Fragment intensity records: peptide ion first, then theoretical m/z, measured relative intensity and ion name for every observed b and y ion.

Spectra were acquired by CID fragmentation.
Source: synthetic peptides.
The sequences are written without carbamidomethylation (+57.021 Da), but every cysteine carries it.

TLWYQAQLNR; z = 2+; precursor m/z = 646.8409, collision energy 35
215.139 50 b2
289.162 90 y2
401.218 160 b3
402.246 160 y3
446.735 10 y7++
530.305 170 y4
539.775 999 y8++
564.282 80 b4
596.317 30 y9++
601.342 270 y5
692.340 80 b5
729.400 270 y6
763.377 70 b6
891.436 90 b7
892.464 400 y7
1004.520 90 b8
1078.543 270 y8
1118.563 40 b9

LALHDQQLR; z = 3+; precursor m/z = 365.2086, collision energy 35
185.128 100 b2
275.653 20 b5++
288.203 20 y2
330.177 10 y5++
398.707 60 y6++
416.262 20 y3
455.249 999 y7++
490.767 519 y8++
544.320 20 y4
659.347 20 y5

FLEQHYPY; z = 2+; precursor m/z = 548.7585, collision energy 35
182.081 110 y1
261.160 330 b2
279.134 460 y2
390.202 70 b3
409.695 80 b6++
418.682 30 y6++
442.197 170 y3
458.222 410 b7++
475.224 90 y7++
518.261 70 b4
579.256 110 y4
655.320 140 b5
707.315 160 y5
818.383 729 b6
836.357 999 y6
915.436 280 b7
949.441 80 y7

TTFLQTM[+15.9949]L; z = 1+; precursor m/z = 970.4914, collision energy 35
279.137 18 y2
350.171 125 b3
380.185 428 y3
463.255 250 b4
508.244 482 y4
591.314 642 b5
621.328 731 y5
692.361 606 b6
768.396 999 y6
839.397 820 b7
869.444 36 y7

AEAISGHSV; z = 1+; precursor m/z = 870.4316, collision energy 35
272.124 10 b3
342.177 140 y3
399.199 90 y4
486.231 350 y5
529.262 20 b6
599.315 150 y6
666.321 999 b7
670.352 380 y7
753.353 889 b8
799.394 10 y8

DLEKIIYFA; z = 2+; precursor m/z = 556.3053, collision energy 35
229.118 78 b2
237.123 215 y2
243.632 78 b4++
358.161 39 b3
400.187 509 y3
438.247 98 b7++
486.256 59 b4
498.792 137 y8++
511.781 999 b8++
513.271 137 y4
599.340 118 b5
626.355 20 y5
712.424 960 b6
754.450 98 y6
875.487 705 b7
883.492 215 y7
1022.556 59 b8

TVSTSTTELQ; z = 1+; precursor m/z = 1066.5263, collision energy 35
389.203 14 y3
490.251 43 y4
577.283 29 b6
591.298 72 y5
678.330 188 y6
779.378 145 y7
807.373 319 b8
866.410 999 y8
920.457 594 b9

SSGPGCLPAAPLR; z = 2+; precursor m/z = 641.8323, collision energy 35
385.256 340 y3
386.167 50 b5
456.293 80 y4
526.289 260 y10++
527.330 140 y5
546.198 50 b6
598.316 50 y12++
624.383 999 y6
659.282 140 b7
737.467 220 y7
827.372 40 b9
897.497 50 y8
898.409 210 b10
954.519 20 y9
1051.572 20 y10
1108.546 40 b12